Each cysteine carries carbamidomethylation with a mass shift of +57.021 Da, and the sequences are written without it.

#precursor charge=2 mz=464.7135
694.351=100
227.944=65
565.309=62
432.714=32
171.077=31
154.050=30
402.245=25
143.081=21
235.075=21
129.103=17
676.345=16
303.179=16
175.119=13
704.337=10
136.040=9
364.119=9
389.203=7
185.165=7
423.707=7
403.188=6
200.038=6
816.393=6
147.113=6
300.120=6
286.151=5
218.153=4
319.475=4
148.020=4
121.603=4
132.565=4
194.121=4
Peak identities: 175.119 [y(1)], 303.179 [y(2)], 402.245 [y(3)], 565.309 [y(4)], 694.351 [y(5)], 235.075 [b(2)], 364.119 [b(3)], 286.151 [y(2)-NH3], 676.345 [y(5)-H2O], 171.077 [b(2)-CH4SO], 300.120 [b(3)-CH4SO], 432.714 [prec-CH4SO^2]
What it could be:
1) SM(+15.99)EYVQR, 99%
PTMs: oxidation on M2
Formula: C38H61N11O14S
Monoisotopic mass: 927.4120 Da
Error: +0.5 ppm
Explained intensity: 60%
Source protein: Sprouty-related, EVH1 domain-containing protein 1 (Spred1, Q924S8)
Protein's organism: Mus musculus
Measured neutral mass: 927.412 Da
Residues the ladder does not order: S1-M2

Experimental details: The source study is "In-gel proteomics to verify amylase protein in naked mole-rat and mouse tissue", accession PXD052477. The study's record names Mus musculus and Heterocephalus glaber. Conditions of this sample: extract: in-gel tryptic digest. Digestion: trypsin. MS2 spectra: HCD, acquired on Orbitrap Exploris 480.